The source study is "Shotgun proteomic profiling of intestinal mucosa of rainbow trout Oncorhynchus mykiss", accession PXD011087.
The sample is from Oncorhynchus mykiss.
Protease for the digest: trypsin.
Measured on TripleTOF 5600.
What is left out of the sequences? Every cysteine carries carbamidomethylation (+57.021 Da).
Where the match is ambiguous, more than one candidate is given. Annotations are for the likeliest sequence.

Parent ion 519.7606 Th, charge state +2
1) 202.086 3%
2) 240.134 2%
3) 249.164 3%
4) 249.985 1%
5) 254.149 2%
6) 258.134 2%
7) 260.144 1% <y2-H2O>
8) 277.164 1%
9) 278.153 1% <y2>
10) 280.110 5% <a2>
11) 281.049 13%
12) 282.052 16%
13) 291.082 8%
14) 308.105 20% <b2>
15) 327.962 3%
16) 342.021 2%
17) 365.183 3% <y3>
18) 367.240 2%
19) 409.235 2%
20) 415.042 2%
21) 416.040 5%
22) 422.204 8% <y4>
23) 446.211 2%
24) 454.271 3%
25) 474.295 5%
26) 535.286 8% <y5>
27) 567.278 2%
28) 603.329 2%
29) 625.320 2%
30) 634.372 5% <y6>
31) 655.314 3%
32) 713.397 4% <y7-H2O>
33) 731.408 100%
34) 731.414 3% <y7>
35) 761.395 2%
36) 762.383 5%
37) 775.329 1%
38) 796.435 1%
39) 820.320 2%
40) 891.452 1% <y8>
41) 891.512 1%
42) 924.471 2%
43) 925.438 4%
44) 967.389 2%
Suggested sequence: FCPVIGSMK
Chance of being right: 0.99
Mods: only the fixed ones; Formula: C46H75N11O12S2; Monoisotopic mass: 1037.5038 Da; Mass error: +2.7 ppm; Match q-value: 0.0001; From protein: aldose reductase (A0A8C7PAM0); Protein's organism: Oncorhynchus mykiss; Measured neutral mass: 1037.507 Da; Stretches of unproven order: M8-K9